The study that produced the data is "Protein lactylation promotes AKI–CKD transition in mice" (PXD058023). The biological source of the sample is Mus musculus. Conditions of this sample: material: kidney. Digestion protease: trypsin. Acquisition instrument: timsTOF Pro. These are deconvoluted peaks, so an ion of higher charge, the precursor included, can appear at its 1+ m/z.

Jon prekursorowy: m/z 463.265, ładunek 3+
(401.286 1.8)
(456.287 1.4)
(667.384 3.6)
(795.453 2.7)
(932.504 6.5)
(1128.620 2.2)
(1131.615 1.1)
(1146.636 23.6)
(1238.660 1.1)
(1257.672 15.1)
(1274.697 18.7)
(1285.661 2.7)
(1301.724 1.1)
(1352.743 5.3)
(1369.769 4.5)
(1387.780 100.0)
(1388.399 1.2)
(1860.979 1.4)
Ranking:
* IQK[+86.0368]HQEHILR (confidence 90%)
Theoretical neutral mass: 1386.7732 Da
Matched intensity: 90%
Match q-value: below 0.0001
From protein: Transcription intermediary factor 1-beta (Trim28, Q62318)
Protein's organism: Mus musculus
Order taken from the database: E6-H7, I8-R10
Annotation: {"401.286": "y3 +ILR", "667.384": "y5 +EH", "795.453": "y6 +Q", "932.504": "y7 +H", "1146.636": "y8 +K[+86.0368]", "1274.697": "y9 +Q", "456.287": "b3 +IQK[+86.0368]", "1128.620": "y8-18", "1257.672": "y9-17", "1387.780": "precursor"}